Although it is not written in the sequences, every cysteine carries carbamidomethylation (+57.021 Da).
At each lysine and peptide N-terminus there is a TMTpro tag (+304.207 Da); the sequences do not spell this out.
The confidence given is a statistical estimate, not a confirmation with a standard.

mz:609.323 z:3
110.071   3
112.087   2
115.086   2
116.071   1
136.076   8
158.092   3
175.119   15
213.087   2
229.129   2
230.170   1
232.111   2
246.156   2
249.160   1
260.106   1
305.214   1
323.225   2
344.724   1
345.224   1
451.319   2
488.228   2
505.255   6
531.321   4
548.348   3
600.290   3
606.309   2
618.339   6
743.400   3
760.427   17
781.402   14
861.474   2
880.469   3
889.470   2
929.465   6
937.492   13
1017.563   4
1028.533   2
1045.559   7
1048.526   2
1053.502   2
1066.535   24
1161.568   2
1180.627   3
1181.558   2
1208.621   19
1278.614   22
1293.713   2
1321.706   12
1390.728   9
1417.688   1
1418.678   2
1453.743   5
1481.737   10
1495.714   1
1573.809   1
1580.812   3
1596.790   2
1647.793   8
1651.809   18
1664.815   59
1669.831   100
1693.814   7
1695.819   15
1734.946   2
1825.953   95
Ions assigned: Imm-R-NH3 (112.087), Imm-Y (136.076), y1-NH3 (158.092), y1 (175.119), y2-NH3 (229.129), y2 (246.156), intact tag (305.214), y3 (345.224), y4-NH3 (488.228), y4 (505.255), b2-NH3 (531.321), b2 (548.348), y5 (618.339), b4-NH3 (743.400), b4 (760.427), y6 (781.402), a5 (861.474), y7 (880.469), b5 (889.470), b6-NH3 (929.465), y8 (937.492), a7 (1017.563), b7-NH3 (1028.533), b7 (1045.559), y9-H2O (1048.526), y9 (1066.535), a8 (1180.627), y10 (1181.558), b8 (1208.621), y11 (1278.614), a9 (1293.713), b9 (1321.706), y12-NH3 (1417.688), a10 (1453.743), b10 (1481.737), b11 (1580.812), prec (1825.953)
Shortlist:
  SRPDEGVYICVAR, probability 99%
Monoisotopic mass: 1824.9477 Da | Matched intensity: 56% | Cleavages seen: 11 of 12 | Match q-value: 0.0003 | Precursor neutral mass: 1824.947 Da

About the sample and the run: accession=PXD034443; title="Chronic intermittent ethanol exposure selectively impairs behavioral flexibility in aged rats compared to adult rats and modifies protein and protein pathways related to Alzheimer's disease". The origin of the sample is Rattus norvegicus. Sample details: material: hippocampus; time: young adult (8 weeks old at start); tmt mix: ethanol gavage and water gavage rats; fraction: 20. Protein cleavage by trypsin. Instrument used: Q Exactive HF.